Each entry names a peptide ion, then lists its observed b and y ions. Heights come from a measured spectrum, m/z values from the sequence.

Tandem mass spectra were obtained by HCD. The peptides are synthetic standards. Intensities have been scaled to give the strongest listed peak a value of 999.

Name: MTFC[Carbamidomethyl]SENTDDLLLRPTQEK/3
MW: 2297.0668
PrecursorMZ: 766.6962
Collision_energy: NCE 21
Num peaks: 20
147.113 11 y1
233.095 337 b2
380.164 65 b3
436.253 22 y7(2+)
492.795 22 y8(2+)
540.195 130 b4
549.338 43 y9(2+)
602.314 33 y5
606.851 54 y10(2+)
627.227 11 b5
664.364 54 y11(2+)
714.888 76 y12(2+)
756.269 22 b6
771.910 239 y13(2+)
836.431 250 y14(2+)
848.887 22 b14(2+)
879.947 999 y15(2+)
959.962 858 y16(2+)
1033.497 869 y17(2+)
1084.020 217 y18(2+)

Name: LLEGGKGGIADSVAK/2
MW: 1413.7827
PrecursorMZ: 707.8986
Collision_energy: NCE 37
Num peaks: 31
147.113 679 y1
218.150 999 y2
227.175 789 b2
317.218 150 y3
356.218 90 b3
404.250 470 y4
413.239 40 b4
470.261 150 b5
473.272 80 y10(2+)
501.783 40 y11(2+)
519.277 180 y5
530.293 270 y12(2+)
549.793 30 b12(2+)
590.314 320 y6
594.815 320 y13(2+)
598.356 40 b6
599.327 190 b13(2+)
651.357 250 y14(2+)
655.377 40 b7
703.398 50 y7
712.399 150 b8
760.420 230 y8
817.441 949 y9
825.483 140 b9
896.520 90 b10
945.536 130 y10
1002.558 160 y11
1011.547 140 b11
1059.579 440 y12
1098.579 210 b12
1188.622 360 y13

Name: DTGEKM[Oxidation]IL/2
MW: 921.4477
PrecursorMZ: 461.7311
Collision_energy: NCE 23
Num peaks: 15
132.102 440 y1
217.082 380 b2
245.186 110 y2
339.642 130 b6(2+)
353.694 40 y6(2+)
392.221 20 y3
396.184 150 b7(2+)
403.146 40 b4
404.218 60 y7(2+)
520.316 90 y4
531.241 80 b5
649.359 50 y5
678.276 579 b6
706.380 729 y6
791.360 999 b7

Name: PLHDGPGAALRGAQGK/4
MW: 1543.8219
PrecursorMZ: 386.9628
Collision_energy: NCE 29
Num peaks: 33
147.113 110 y1
174.605 70 b3(2+)
204.134 140 y2
211.144 10 b2
232.119 190 b4(2+)
260.629 260 b5(2+)
309.156 40 b6(2+)
332.193 20 y3
337.666 40 b7(2+)
342.533 290 y11(3+)
348.203 100 b3
365.222 90 y7(2+)
373.185 40 b8(2+)
400.741 230 y8(2+)
405.219 20 b13(3+)
436.259 270 y9(2+)
445.569 150 y14(3+)
460.251 50 y5
463.230 50 b4
464.770 999 y10(2+)
483.264 90 y15(3+)
513.296 300 y11(2+)
520.251 270 b5
541.807 160 y12(2+)
599.320 140 y13(2+)
607.325 30 b13(2+)
616.353 50 y6
674.326 40 b7
729.437 40 y7
745.363 20 b8
800.474 90 y8
871.511 20 y9
928.532 50 y10